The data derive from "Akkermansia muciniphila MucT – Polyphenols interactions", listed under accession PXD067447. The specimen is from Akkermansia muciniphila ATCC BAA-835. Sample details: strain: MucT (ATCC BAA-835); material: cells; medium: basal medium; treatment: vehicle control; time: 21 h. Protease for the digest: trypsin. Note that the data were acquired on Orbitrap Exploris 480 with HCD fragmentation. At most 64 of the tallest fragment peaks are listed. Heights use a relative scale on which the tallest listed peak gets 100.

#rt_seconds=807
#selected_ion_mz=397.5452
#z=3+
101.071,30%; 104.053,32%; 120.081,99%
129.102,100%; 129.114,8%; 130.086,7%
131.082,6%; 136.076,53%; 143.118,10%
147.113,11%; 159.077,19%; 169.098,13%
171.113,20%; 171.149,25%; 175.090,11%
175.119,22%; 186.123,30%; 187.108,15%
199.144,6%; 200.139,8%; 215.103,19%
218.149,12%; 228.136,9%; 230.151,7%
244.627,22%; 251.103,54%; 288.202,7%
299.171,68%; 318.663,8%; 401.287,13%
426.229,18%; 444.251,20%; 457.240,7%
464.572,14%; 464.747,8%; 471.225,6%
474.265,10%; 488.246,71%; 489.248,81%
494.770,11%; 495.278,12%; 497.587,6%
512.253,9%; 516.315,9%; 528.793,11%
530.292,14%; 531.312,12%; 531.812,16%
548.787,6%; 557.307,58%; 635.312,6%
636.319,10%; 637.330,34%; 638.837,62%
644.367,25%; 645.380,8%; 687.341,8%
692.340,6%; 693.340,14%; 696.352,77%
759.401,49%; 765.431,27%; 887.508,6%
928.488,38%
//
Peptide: MATKN(+0.98)GADIIR
ID confidence: 90%
Chemical formula: C49H87N15O17S | Theoretical neutral mass: 1189.6125 Da | Protein: Large ribosomal subunit protein bL34 (rpmH, B2URJ7) | Measured neutral mass: 1189.614 Da | Residues whose order the peaks leave open: G6-A7
Annotated peaks:
175.12: y1
288.20: y2
401.29: y3
516.32: y4
644.37: y6
759.40: y7
444.25: y8++
494.77: y9++
530.29: y10++
175.09: a2
104.05: imm. M
129.11: imm. R